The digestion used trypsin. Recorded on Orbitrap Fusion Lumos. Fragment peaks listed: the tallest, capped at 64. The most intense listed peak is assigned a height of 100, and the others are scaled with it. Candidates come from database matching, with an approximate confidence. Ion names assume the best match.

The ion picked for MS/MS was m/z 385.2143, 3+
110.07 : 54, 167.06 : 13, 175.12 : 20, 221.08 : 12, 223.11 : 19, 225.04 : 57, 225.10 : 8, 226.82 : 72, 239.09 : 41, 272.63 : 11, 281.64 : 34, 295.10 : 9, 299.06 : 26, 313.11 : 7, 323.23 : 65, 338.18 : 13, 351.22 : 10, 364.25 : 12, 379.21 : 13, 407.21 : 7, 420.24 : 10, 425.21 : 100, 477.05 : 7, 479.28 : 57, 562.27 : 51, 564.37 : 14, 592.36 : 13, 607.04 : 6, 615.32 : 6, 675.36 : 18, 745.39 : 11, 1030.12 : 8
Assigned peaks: y1 = 175.12; y2 = 338.18; y3 = 425.21; y4 = 562.27; y4++ = 281.64; y5 = 675.36; b2 = 479.28; b3 = 592.36; y3-H2O = 407.21; y4-H2O++ = 272.63; a1 = 364.25; a3 = 564.37; precursor-H2O+++ = 379.21; HS internal = 225.10; H immonium = 110.07
Ranking:
1) (tmtpro)-SSIHSYR: 0.70
2) (tmtpro)-SSLHYSR: 0.30
Different peptides fit this precursor.
Measured neutral mass: 1152.621 Da